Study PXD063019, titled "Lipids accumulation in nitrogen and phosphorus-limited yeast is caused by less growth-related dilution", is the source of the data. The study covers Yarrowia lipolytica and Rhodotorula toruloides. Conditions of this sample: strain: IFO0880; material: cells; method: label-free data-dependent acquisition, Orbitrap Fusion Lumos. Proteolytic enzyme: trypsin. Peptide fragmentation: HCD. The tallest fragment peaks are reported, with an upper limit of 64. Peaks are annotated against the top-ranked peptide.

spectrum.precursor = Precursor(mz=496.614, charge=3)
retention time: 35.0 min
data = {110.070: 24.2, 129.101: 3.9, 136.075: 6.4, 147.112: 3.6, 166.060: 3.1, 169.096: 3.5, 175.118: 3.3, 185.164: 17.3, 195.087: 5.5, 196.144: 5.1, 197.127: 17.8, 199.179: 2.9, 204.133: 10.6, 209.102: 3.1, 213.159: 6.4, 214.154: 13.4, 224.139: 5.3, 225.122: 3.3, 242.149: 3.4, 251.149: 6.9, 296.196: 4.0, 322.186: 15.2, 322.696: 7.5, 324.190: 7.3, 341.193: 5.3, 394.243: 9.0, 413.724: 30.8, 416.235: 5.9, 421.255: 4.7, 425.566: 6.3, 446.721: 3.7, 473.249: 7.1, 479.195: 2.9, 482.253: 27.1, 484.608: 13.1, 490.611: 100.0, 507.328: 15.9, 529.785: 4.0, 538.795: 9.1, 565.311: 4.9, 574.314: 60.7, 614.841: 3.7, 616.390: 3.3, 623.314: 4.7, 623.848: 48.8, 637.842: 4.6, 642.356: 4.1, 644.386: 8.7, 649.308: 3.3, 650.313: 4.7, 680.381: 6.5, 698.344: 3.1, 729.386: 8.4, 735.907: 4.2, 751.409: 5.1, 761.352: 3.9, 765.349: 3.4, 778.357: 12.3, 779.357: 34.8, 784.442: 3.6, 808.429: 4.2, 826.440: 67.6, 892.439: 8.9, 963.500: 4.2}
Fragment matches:
mz,ion
147.112,y1
204.133,y2
341.193,y3
642.356,y6
729.386,y7
826.440,y8
413.724,y8^2+
963.500,y9
482.253,y9^2+
538.795,y10^2+
574.314,y11^2+
623.848,y12^2+
416.235,y12^3+
242.149,b2
129.101,y1-H2O
808.429,y8-H2O
473.249,y9-H2O^2+
529.785,y10-H2O^2+
614.841,y12-H2O^2+
224.139,b2-H2O
225.122,b2-NH3
324.190,b3-NH3
394.243,b4-H2O
507.328,b5-H2O
644.386,b6-H2O
322.696,b6-H2O^2+
214.154,a2
490.611,p-H2O^3+
185.164,internal-LV-CO
195.087,internal-HG
213.159,internal-LV
251.149,internal-IH
322.186,internal-AIH
421.255,internal-VAIH
623.314,internal-PSSTLH
110.070,H immonium
Best match: QLVAIHPSSTLHGK (confidence 99%)
Formula: C66H110N20O19 | Share of listed intensity explained: 76% | Bonds covered: 10 of 13 | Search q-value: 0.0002 | Measured neutral mass: 1486.820 Da | Order not fixed by the main ion series: Q1-L2, S9-L11